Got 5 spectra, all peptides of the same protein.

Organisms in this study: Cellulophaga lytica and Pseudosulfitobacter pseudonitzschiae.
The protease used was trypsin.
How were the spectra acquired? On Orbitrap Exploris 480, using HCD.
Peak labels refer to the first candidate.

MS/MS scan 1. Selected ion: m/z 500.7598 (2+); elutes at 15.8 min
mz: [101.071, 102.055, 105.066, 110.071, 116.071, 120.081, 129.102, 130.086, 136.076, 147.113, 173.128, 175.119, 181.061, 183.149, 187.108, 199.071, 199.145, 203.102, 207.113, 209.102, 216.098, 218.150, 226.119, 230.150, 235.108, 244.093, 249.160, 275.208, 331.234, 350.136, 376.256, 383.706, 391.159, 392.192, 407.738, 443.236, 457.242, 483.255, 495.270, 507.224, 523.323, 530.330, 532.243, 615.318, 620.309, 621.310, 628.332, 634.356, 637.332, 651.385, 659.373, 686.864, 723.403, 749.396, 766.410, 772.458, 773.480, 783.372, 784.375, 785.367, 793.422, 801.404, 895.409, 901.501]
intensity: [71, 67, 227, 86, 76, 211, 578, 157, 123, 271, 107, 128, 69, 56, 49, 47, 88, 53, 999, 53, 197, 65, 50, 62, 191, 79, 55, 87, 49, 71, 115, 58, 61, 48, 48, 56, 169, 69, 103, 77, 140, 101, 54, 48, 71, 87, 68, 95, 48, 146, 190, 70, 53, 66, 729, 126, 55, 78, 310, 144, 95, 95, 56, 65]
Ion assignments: 147.113 y1 +K; 275.208 y2 +K; 376.256 y3 +T; 523.323 y4 +F; 651.385 y5 +Q; 766.410 y6 +D; 383.706 y6^2; 457.242 y7^2 +F; 235.108 b2 +SF; 350.136 b3 +D; 129.102 y1-H2O; 130.086 y1-NH3; 634.356 y5-NH3; 207.113 a2; 216.098 int. DQ-CO; 230.150 int. TK; 244.093 int. DQ; 391.159 int. FDQ; 101.071 imm(Q); 120.081 imm(F)
Assignment: SFDQFTKK
Confidence in the match: confident, 99%
Likely co-fragmented peptide: KVEDKEIEAQLAK, 3+, precursor 500.95. Ions: 218.150 y2; 331.234 y3; 530.330 y5; 659.373 y6; 772.458 y7; 901.501 y8

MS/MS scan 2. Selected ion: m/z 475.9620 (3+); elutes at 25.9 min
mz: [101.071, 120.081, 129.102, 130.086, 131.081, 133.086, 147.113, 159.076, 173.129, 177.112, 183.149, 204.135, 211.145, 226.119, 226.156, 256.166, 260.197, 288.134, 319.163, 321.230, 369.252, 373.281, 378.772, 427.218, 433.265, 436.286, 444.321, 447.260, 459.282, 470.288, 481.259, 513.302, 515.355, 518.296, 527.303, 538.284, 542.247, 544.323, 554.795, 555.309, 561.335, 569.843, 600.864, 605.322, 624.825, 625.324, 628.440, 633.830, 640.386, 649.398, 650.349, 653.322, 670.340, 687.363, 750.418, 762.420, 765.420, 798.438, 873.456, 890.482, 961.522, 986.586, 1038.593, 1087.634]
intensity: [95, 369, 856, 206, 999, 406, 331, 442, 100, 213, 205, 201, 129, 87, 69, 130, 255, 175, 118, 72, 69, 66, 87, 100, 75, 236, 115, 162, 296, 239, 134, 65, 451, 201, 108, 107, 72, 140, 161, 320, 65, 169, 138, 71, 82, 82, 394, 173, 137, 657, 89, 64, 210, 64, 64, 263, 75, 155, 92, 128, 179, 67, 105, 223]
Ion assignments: 147.113 y1 +K; 260.197 y2 +L; 373.281 y3 +I; 444.321 y4 +A; 515.355 y5 +A; 628.440 y6 +L; 378.772 y7^2 +K; 436.286 y8^2 +D; 986.586 y9 +D; 1087.634 y10 +T; 544.323 y10^2; 600.864 y11^2 +L; 649.398 y12^2 +P; 433.265 y12^3; 226.156 b2 +KP; 555.309 b5 +LTD; 670.340 b6 +D; 798.438 b7 +K; 527.303 b10^2 +LAA; 640.386 b12^2 +IL; 129.102 y1-H2O; 130.086 y1-NH3; 321.230 b3-H2O; 538.284 b5-NH3; 653.322 b6-NH3; 447.260 b8-H2O^2; 518.296 b10-H2O^2; 470.288 precursor-NH3^3; 183.149 int. PL-CO; 211.145 int. PL; 256.166 int. LAA; 369.252 int. LAAI; 427.218 int. PLTD; 542.247 int. PLTDD
Assignment: KPLTDDKLAAILK
Confidence in the match: confident, 99%

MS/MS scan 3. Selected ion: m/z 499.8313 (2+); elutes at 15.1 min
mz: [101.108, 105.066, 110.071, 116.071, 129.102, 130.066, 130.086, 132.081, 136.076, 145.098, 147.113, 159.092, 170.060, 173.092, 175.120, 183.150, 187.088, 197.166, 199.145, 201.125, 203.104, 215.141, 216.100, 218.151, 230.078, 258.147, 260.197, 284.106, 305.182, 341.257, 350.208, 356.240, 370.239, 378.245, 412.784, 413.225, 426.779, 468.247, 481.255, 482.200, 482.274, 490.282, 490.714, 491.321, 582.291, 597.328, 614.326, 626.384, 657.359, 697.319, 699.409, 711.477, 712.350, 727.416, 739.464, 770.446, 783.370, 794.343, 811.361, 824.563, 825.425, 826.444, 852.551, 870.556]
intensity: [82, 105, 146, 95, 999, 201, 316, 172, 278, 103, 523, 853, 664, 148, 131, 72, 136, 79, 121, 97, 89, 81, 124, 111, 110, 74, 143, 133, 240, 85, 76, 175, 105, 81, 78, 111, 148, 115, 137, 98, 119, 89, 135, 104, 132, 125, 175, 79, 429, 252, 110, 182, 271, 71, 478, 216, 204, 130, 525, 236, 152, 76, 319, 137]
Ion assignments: 147.113 y1 +K; 260.197 y2 +L; 870.556 y7; 626.384 b5; 739.464 b6 +I; 370.239 b6^2; 852.551 b7 +L; 426.779 b7^2; 129.102 y1-H2O; 130.086 y1-NH3; 305.182 b5-NH3^2; 101.108 a1; 491.321 precursor-NH3^2
Assignment: KLRPMILK
Confidence in the match: confident, 99%

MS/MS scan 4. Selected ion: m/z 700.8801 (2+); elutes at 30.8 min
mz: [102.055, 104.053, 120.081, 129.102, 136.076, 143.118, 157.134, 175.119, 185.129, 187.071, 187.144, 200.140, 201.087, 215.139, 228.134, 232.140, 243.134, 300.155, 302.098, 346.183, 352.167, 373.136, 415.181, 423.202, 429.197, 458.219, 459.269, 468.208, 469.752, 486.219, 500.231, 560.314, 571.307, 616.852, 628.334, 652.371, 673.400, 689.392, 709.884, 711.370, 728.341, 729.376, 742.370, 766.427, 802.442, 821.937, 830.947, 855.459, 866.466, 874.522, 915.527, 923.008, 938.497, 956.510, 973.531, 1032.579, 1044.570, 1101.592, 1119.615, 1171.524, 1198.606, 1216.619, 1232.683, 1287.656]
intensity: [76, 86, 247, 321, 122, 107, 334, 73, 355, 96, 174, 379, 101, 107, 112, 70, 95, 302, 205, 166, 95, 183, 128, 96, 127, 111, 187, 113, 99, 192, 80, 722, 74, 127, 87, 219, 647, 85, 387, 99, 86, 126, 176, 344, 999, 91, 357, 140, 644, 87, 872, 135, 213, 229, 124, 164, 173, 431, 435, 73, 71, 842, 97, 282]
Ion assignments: 175.119 y1 +R; 232.140 y2 +G; 346.183 y3 +N; 459.269 y4 +L; 560.314 y5 +T; 673.400 y6 +L; 802.442 y7 +E; 915.527 y8 +L; 1044.570 y9 +E; 1101.592 y10 +G; 1216.619 y11 +D; 1287.656 y12 +A; 185.129 b2 +IA; 300.155 b3 +D; 486.219 b5 +GE; 728.341 b7 +LE; 1198.606 y11-H2O; 468.208 b5-H2O; 157.134 a2; 187.071 int. AD; 187.144 int. LT-CO; 200.140 int. LN-CO; 215.139 int. LT; 228.134 int. LN; 243.134 int. EL; 302.098 int. DGE; 373.136 int. ADGE; 415.181 int. DGEL; 429.197 int. GELE; 102.055 imm(E)
Assignment: IADGELELTLNGR
Confidence in the match: probable, 90%

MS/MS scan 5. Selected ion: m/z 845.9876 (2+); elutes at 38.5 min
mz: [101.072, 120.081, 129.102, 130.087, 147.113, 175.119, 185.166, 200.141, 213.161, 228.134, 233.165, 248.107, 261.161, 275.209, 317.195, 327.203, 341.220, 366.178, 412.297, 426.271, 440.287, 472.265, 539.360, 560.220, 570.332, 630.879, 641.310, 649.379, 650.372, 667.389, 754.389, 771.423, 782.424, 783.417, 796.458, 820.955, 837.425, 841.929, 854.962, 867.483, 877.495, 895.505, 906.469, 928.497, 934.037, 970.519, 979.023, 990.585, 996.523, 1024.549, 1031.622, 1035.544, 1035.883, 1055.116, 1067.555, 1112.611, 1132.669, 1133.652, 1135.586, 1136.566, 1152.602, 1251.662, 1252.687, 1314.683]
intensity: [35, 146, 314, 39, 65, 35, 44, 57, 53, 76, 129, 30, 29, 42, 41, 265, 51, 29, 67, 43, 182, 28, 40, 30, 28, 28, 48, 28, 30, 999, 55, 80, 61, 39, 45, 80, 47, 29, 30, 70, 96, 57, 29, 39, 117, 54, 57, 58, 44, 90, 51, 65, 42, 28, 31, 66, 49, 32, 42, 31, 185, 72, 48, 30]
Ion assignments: 175.119 y1 +R; 317.195 y3 +AA; 570.332 y6 +PGV; 667.389 y7 +P; 782.424 y8 +D; 895.505 y9 +L; 1152.602 y11 +QE; 1251.662 y12 +V; 213.161 b2 +VL; 327.203 b3 +N; 440.287 b4 +L; 539.360 b5 +V; 796.458 b7 +QE; 1024.549 b9 +LD; 650.372 y7-NH3; 877.495 y9-H2O; 1135.586 y11-NH3; 185.166 a2; 200.141 int. LN-CO; 228.134 int. LN; 341.220 int. LNL; 101.072 imm(Q)
Assignment: VLNLVQELDPPGVAAR
Confidence in the match: probable, 90%

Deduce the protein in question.
RNA polymerase, sigma 54 subunit, RpoN (Celly_1832, F0RC21, Cellulophaga lytica).

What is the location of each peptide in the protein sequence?
VLNLVQELDPPGVAAR (175-190), SFDQFTKK (219-226), IADGELELTLNGR (278-290), KLRPMILK (368-375), KPLTDDKLAAILK (442-454).

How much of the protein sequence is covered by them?
Covered: 58 of 483 residues = 12%.